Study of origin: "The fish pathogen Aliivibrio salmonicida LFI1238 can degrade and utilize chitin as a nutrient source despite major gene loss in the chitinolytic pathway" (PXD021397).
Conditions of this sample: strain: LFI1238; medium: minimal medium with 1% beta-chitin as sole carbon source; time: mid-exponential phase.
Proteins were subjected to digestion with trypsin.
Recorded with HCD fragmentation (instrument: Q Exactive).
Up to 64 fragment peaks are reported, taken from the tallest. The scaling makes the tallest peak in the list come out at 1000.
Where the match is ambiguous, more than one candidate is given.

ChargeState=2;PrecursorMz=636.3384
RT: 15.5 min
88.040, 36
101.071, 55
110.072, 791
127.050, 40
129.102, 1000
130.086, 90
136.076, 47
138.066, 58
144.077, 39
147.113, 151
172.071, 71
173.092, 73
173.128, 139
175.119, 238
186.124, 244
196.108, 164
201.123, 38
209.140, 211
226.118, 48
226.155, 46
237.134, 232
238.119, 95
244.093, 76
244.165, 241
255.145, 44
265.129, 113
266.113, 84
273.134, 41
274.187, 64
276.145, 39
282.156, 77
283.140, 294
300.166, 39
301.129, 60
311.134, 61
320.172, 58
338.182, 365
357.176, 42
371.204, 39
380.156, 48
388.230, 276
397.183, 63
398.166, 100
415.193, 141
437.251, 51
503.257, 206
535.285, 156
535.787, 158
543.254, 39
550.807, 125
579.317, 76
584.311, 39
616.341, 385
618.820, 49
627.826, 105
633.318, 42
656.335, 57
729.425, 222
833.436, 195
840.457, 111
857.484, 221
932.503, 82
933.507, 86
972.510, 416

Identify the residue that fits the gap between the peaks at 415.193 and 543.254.
The step is 128.061; glutamine (Q) has residue mass 128.059 and matches it.

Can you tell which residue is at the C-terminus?
Arginine, i.e. R.

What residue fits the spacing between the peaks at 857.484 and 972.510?
The spacing comes out at 115.026. That corresponds to aspartate (D), residue mass 115.027.

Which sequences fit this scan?
NGKDQIIDNVR - 99%

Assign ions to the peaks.
972.510 [y8], 616.341 [y5], 283.140 [b3-NH3], 388.230 [y3], 175.119 [y1], 729.425 [y6], 857.484 [y7], 503.257 [y4], 415.193 [b4], 550.807 [y9++], 840.457 [y7-NH3], 627.826 [p-NH3++], 398.166 [b4-NH3], 282.156 [b3-H2O], 579.317 [y10++], 172.071 [b2], 274.187 [y2], 397.183 [b4-H2O], 656.335 [b6], 101.071 [Imm-Q], 357.176 [internal DQI], 371.204 [y3-NH3], 144.077 [a2], 543.254 [b5], 300.166 [b3], 88.040 [Imm-D]

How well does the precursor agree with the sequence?
The calculated m/z is 636.3388, so the error is -0.6 ppm.